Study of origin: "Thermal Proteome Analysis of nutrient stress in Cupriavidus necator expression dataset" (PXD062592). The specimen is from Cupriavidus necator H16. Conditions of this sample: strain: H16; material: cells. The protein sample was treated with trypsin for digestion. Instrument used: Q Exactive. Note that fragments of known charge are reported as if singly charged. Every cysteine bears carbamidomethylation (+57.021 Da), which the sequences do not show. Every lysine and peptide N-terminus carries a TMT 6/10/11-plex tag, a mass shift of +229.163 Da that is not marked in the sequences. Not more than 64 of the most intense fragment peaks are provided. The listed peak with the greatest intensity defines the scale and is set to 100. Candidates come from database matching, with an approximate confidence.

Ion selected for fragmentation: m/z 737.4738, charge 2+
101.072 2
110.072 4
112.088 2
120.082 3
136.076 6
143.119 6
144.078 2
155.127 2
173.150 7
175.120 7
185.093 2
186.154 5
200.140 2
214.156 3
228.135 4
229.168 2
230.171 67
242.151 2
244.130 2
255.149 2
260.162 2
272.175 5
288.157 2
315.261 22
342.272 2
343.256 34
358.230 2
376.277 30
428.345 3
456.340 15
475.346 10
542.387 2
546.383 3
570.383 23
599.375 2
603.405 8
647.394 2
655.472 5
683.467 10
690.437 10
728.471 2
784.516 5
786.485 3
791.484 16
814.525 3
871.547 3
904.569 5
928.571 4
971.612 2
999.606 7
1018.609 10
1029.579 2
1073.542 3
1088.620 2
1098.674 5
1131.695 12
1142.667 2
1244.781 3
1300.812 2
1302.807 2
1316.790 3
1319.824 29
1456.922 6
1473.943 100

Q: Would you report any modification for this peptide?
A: Nope.

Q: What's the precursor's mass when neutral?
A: The value is 1472.933 Da, the product of (m/z − 1.00728) and 2.

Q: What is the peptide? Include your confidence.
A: IINITSGAVK
Assignment confidence: 0.99

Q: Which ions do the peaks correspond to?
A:
| m/z | ion |
|---|---|
| 1473.94 | precursor |
| 230.17 | tag ion |
| 343.26 | b1 |
| 376.28 | y1 |
| 570.38 | b3 |
| 315.26 | a1 |
| 791.48 | y6 |
| 456.34 | b2 |
| 1131.70 | y9 |
| 1018.61 | y8 |
| 690.44 | y5 |
| 475.35 | y2 |
| 683.47 | b4 |
| 603.41 | y4 |
| 999.61 | b8 |
| 784.52 | b5 |
| 904.57 | y7 |
| 1098.67 | b9 |
| 655.47 | a4 |
| 928.57 | b7 |
| 228.14 | int IN |
| 871.55 | b6 |
| 428.35 | a2 |
| 546.38 | y3 |
| 542.39 | a3 |
| 728.47 | precursor-H2O^2 |
| 200.14 | int IN-CO |
| 971.61 | a8 |